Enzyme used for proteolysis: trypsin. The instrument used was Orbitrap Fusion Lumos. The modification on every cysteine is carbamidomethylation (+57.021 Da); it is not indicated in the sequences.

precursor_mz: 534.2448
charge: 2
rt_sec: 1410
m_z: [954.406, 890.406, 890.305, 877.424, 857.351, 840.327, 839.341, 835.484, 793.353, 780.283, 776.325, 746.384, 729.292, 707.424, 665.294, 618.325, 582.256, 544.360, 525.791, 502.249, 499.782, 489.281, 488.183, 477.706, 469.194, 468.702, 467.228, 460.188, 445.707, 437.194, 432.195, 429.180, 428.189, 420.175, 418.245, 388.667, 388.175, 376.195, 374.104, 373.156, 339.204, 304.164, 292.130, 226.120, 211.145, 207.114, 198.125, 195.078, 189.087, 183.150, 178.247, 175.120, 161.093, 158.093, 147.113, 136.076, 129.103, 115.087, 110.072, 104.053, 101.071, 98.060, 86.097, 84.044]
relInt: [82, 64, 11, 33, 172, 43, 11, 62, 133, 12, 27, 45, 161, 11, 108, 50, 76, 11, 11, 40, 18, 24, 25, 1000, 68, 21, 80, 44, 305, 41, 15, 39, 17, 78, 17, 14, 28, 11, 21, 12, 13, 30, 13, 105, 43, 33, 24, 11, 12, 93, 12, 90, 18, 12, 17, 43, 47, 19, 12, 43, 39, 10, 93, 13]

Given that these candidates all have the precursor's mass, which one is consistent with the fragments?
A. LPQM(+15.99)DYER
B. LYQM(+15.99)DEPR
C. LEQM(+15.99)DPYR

Answer: A (LPQM(+15.99)DYER).

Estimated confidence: confident, 99%
Labelled peaks: immonium E-H2O at 84.044; immonium L/I at 86.097; immonium Q at 101.071; immonium M at 104.053; immonium Y at 136.076; y1-NH3 at 158.093; y1 at 175.120; a2 at 183.150; int PQ-CO at 198.125; b2 at 211.145; int PQ at 226.120; y2 at 304.164; b3 at 339.204; int PQM(+15.99) at 373.156; y6-H2O++ at 420.175; y6++ at 429.180; y7-CH4SO++ at 445.707; y3 at 467.228; y7-H2O++ at 468.702; y7-NH3++ at 469.194; y7++ at 477.706; int PQM(+15.99)D at 488.183; parent-CH4SO++ at 502.249; y4 at 582.256; y5-CH4SO at 665.294; y5 at 729.292; y6-CH4SO at 793.353; y6-H2O at 839.341; y6-NH3 at 840.327; y6 at 857.351; y7-CH4SO at 890.406; y7 at 954.406